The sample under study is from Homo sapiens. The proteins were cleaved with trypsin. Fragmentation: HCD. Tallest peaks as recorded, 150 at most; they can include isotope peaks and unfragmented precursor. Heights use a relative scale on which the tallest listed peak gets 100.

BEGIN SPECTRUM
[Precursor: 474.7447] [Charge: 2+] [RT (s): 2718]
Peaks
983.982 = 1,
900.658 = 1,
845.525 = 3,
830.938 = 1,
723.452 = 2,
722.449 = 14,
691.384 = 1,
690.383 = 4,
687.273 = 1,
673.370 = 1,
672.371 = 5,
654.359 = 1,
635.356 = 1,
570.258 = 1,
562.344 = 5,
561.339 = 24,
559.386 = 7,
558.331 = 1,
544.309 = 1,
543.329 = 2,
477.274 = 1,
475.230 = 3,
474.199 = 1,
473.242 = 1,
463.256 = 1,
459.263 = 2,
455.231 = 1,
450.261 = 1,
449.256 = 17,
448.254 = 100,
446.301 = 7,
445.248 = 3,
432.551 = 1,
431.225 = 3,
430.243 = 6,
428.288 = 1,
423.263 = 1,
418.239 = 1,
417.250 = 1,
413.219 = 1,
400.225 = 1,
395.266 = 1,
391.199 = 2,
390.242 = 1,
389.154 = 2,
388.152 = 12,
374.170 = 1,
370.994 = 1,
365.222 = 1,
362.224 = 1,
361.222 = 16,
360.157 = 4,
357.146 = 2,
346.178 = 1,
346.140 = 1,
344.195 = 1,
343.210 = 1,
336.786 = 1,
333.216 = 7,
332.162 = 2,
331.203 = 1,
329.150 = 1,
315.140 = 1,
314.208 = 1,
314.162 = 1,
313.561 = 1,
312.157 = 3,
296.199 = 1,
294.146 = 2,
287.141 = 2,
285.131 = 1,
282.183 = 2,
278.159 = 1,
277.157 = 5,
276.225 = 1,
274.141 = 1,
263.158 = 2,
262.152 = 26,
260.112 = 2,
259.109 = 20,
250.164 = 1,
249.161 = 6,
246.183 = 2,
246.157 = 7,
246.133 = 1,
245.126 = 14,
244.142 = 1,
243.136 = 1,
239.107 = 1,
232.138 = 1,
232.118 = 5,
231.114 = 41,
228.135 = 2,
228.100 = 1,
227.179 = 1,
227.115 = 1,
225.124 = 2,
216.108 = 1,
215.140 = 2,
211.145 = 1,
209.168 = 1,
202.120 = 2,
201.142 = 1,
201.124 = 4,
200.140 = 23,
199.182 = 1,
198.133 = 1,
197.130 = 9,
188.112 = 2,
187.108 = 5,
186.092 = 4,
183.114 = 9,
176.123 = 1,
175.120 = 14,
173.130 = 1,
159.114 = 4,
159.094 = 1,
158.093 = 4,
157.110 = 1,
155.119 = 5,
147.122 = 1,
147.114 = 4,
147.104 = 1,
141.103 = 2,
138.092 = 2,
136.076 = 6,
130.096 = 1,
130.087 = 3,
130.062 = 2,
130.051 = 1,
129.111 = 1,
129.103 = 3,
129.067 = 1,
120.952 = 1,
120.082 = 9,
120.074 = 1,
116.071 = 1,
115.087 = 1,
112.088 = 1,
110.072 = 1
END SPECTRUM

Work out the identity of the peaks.
175.120 y1; 262.152 y2; 361.222 y3; 448.254 y4; 561.339 y5; 690.383 y6; 259.109 b2; 388.152 b3; 157.110 y1-H2O; 158.093 y1-NH3; 244.142 y2-H2O; 245.126 y2-NH3; 343.210 y3-H2O; 344.195 y3-NH3; 430.243 y4-H2O; 431.225 y4-NH3; 543.329 y5-H2O; 544.309 y5-NH3; 672.371 y6-H2O; 570.258 b5-H2O; 231.114 a2; 360.157 a3; 159.114 int(SV-CO); 173.130 int(IS-CO); 183.114 int(IS-H2O); 187.108 int(SV); 201.124 int(IS); 215.140 int(EI-CO); 225.124 int(EI-H2O); 243.136 int(EI); 274.141 int(SVS); 112.088 Imm-R-NH3; 120.082 Imm-F; 176.123 y1 isotope; 232.118 a2 isotope; 260.112 b2 isotope; 263.158 y2 isotope; 362.224 y3 isotope; 389.154 b3 isotope; 449.256 y4 isotope; 450.261 y4 2nd isotope; 562.344 y5 isotope; 673.370 y6-H2O isotope; 691.384 y6 isotope

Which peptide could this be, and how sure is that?
[-17.0265]-QFEISVSR
How sure: near certain, 99%
Lower-ranked matches: none

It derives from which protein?
Synaptotagmin-16 (SYT16, Q17RD7), residues 197 to 204.

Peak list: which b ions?
b2 and b3.

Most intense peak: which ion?
The peak at m/z 448.254 is y4: the last 4 residues (SVSR), charge 1+.